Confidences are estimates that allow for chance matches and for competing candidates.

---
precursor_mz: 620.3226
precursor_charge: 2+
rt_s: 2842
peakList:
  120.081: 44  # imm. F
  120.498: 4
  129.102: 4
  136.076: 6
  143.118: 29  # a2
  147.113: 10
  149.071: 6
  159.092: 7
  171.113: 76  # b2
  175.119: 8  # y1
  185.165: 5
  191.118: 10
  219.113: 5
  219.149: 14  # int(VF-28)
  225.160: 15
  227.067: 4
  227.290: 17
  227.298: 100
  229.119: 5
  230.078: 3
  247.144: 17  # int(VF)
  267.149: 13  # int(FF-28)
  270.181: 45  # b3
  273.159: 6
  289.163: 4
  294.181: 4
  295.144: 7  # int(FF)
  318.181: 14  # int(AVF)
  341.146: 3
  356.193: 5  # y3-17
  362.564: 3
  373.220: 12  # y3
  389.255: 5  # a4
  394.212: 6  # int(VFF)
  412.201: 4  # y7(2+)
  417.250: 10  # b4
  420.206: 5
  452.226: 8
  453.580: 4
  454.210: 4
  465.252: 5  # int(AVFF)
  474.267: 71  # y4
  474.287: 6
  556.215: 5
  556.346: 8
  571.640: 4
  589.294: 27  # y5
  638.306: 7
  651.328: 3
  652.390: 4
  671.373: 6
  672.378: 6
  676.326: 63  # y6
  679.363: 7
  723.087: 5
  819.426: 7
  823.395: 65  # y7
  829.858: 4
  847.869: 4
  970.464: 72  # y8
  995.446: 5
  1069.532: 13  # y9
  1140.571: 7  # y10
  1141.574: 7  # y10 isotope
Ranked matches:
#1 VAVFFSN(+0.98)TPTR: 99%
Elemental formula: C57H86N14O17; Explained intensity: 67%; Cleavages seen: 9 of 10; Protein: Collagen alpha-3(VI) chain (COL6A3, P12111); Order taken from the database: P9-T10

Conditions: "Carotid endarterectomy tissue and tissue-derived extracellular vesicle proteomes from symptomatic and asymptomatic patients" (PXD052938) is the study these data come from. Source species: Homo sapiens. Carotid endarterectomy specimens from symptomatic and asymptomatic patients were dissected into the maximally diseased plaque zone and adjacent marginal zones. Extracellular vesicles were isolated from each region and profiled by label-free proteomics alongside a subset of intact tissues. The aim is to see how the plaque vesicle proteome differs by symptom status and tissue region. Proteolysis: trypsin. The peptide ions were fragmented by HCD; the mass spectrometer was Orbitrap Exploris 480.